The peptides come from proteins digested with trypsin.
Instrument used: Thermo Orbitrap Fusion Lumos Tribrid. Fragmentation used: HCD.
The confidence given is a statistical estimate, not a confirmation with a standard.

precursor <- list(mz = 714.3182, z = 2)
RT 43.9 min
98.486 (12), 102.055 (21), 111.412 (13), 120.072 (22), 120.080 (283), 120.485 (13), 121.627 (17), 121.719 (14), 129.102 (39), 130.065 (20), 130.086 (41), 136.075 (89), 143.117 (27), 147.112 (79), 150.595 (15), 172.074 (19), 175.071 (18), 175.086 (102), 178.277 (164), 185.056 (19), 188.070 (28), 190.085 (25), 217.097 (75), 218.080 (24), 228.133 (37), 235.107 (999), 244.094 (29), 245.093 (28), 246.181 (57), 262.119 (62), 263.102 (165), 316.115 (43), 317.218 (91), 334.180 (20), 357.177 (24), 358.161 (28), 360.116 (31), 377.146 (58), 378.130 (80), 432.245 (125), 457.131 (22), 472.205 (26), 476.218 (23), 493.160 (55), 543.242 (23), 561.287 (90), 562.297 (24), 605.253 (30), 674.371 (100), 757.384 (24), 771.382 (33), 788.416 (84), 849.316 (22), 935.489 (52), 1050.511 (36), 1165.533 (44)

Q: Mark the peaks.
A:
* 102.055 = E immonium
* 120.080 = F immonium
* 129.102 = y1-18
* 130.086 = y1-17
* 147.112 = y1
* 228.133 = int NL
* 235.107 = a2
* 245.093 = b2-18
* 246.181 = y2
* 262.119 = int FN
* 263.102 = b2
* 316.115 = int EDA
* 317.218 = y3
* 357.177 = int NLE
* 358.161 = int LED
* 360.116 = b3-18
* 377.146 = int DFN
* 378.130 = b3
* 432.245 = y4
* 472.205 = int NLED
* 493.160 = b4
* 561.287 = y5
* 674.371 = y6
* 771.382 = y7-17
* 788.416 = y7
* 935.489 = y8
* 1050.511 = y9
* 1165.533 = y10

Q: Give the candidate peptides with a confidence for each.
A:
#1 DFDDFNLEDAVK, 0.99

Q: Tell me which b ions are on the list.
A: b2, b3 and b4.

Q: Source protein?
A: CD99 antigen-like protein 2 (CD99L2, Q8TCZ2), residues 26 to 37.

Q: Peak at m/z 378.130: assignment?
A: m/z 378.130 is labelled b3, which refers to the first 3 residues (DFD), charge 1+.